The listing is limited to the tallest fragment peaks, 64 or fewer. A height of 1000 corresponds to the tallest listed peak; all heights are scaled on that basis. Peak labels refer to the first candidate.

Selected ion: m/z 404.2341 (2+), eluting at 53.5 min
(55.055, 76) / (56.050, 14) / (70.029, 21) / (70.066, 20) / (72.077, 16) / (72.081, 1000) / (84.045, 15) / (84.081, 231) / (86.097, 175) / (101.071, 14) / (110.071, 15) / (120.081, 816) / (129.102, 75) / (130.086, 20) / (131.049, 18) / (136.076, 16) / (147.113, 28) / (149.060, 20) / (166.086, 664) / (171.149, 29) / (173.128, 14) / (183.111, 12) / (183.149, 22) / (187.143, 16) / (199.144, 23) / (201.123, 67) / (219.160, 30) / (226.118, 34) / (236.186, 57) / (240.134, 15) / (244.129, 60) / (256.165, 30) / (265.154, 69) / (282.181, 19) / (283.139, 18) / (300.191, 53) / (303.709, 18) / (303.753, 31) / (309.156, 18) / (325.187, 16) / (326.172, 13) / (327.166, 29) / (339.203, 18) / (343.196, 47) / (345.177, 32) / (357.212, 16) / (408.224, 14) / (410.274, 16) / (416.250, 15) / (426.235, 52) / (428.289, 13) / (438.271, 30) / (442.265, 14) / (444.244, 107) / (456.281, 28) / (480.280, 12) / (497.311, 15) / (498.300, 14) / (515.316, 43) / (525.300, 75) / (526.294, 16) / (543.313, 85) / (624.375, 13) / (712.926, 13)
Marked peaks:
ion	m/z
y1 +F	166.086
y2 +V	265.154
b2 +DK	244.129
b3 +T	345.177
b4 +V	444.244
b5 +V	543.313
b2-H2O	226.118
b3-H2O	327.166
b4-H2O	426.235
b5-H2O	525.300
b6-H2O	624.375
a4	416.250
a5	515.316
VV-CO internal	171.149
TV-CO internal	173.128
TV-H2O internal	183.111
VV internal	199.144
TV internal	201.123
TVV-H2O internal	282.181
TVV internal	300.191
KTVV internal	428.289
Imm-V	72.081
Imm-K-NH3	84.081
Imm-F	120.081
Possible peptides:
1) DKTVVVF - 95%
Molecular formula: C38H62N8O11; Calculated monoisotopic mass: 806.4538 Da; Precursor error: -0.2 ppm; Explained intensity: 77%; Bonds covered: 5 of 6; From protein: Large ribosomal subunit protein uL1 (rplA, A0A3F3H4S8); Protein positions: 73-79; Taxon: Fructobacillus tropaeoli; Order taken from the database: D1-K2

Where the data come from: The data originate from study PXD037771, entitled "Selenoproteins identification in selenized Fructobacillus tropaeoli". The sample comes from Fructobacillus tropaeoli. Cell-free extract separated by SEC (Superdex 200) with ICP-MS detection of Se; main peak collected, reduced (DTT), alkylated (iodoacetamide), trypsin digested on filter; nanoLC C18 90 min gradient, Q Exactive HF MS/MS. Conditions of this sample: strain: CRL 2034; material: cell-free extract; medium: MRSf; time: 24 h growth; extract: size-exclusion chromatography selenium peak fraction, trypsin digest. Peptides were produced with trypsin as the protease. Instrument = Q Exactive HF; fragmentation = HCD.